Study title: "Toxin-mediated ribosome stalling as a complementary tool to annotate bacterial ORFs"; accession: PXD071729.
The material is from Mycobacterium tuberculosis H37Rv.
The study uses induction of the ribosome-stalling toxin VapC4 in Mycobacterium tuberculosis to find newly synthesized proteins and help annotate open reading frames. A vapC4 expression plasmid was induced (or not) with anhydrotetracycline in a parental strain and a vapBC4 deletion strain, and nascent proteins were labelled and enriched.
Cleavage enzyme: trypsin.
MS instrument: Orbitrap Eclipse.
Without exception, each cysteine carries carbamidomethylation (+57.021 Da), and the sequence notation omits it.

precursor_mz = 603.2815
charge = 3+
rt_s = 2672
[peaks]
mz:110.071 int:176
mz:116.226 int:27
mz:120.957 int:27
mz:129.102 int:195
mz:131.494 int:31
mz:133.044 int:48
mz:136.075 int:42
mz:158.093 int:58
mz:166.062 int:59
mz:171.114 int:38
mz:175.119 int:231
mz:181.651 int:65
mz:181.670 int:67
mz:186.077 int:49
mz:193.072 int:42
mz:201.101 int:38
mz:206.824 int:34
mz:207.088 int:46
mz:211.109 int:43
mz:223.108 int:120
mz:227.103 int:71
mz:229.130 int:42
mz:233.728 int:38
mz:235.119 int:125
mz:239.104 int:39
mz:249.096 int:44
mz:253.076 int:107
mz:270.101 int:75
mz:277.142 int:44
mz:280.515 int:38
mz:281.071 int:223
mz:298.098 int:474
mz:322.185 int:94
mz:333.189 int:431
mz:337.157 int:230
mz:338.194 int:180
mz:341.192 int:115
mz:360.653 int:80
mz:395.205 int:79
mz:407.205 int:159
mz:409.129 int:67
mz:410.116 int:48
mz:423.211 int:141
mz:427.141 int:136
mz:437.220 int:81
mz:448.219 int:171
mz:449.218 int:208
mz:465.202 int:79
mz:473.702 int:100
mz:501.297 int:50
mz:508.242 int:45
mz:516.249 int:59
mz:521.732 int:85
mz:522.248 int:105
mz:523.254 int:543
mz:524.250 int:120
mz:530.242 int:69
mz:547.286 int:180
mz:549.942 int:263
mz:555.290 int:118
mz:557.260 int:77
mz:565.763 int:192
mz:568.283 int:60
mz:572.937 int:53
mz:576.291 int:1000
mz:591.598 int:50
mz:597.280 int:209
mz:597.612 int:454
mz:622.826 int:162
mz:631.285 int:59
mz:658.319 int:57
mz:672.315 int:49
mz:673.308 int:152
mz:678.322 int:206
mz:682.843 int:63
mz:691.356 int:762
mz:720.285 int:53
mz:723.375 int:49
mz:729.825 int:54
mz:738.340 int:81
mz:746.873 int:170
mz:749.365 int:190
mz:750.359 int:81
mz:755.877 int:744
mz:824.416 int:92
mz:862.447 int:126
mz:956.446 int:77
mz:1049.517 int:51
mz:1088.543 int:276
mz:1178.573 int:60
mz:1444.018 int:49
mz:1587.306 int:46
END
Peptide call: CHEHRPELAMVDSAR
ID confidence: 99%
Chemical formula: C73H118N26O24S2
Error: -1.5 ppm
Matched intensity: 53%
Cleavages seen: 12 of 14
Protein match: Isocitrate dehydrogenase [NADP] 2 (icd-2, O53611)
Neutral mass: 1806.823 Da
Peak assignments: 110.07 is imm H | 133.04 is a1 | 158.09 is y1-NH3 | 175.12 is y1 | 227.10 is int. PE | 229.13 is y2-NH3 | 270.10 is a2 | 298.10 is b2 | 333.19 is y3 | 360.65 is b5(2+) | 409.13 is b3-H2O | 423.21 is y8-NH3(2+) | 427.14 is b3 | 448.22 is y4 | 473.70 is b7(2+) | 521.73 is b8-NH3(2+) | 530.24 is b8(2+) | 547.29 is y5 | 549.94 is y14(3+) | 565.76 is b9(2+) | 597.28 is prec-H2O(3+) | 597.61 is prec-NH3(3+) | 622.83 is y11(2+) | 631.29 is b10(2+) | 678.32 is y6 | 682.84 is y12-NH3(2+) | 691.36 is y12(2+) | 729.83 is b12-NH3(2+) | 738.34 is b12(2+) | 746.87 is y13-H2O(2+) | 749.37 is y7 | 755.88 is y13(2+) | 824.42 is y14(2+) | 862.45 is y8 | 1088.54 is y10